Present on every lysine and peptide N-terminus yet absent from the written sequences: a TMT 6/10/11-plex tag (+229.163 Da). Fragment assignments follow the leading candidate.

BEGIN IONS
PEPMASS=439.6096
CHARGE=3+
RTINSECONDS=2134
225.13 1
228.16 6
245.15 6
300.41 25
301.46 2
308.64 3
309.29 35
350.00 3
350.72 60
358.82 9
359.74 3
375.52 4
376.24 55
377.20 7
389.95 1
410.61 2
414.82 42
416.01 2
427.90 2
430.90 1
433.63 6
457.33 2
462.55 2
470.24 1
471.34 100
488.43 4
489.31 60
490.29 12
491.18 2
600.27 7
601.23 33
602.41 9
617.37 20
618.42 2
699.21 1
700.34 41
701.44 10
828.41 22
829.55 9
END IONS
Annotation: 245.15 is y(2)++, 309.29 is y(3)++, 350.72 is b(4)++, 358.82 is y(4)++, 376.24 is y(1), 377.20 is y(1) iso1, 414.82 is b(5)++, 433.63 is p-H2O+++, 471.34 is b(6)++ or y(2)-H2O, 489.31 is y(2), 490.29 is y(2) iso1, 600.27 is y(3)-NH3, 601.23 is b(3), 602.41 is b(3) iso1, 617.37 is y(3), 618.42 is y(3) iso1, 700.34 is b(4), 701.44 is b(4) iso1, 828.41 is b(5)
Peptide: EELVQIK
Match confidence: moderate, 75%
Could also be: EEIVQLK - very weak, 25%
Mass alone cannot separate the I and L versions.
Observed mass: 1315.807 Da

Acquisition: Sampled organism(s): Homo sapiens. Conditions of this sample: material: nuclear lysate; extract: streptavidin enrichment of biotin-tagged chromatin proteins. The digest was prepared with trypsin. The instrument was LTQ Orbitrap, and the fragmentation method was CID. The fragment scans are low resolution (about ±0.5 m/z).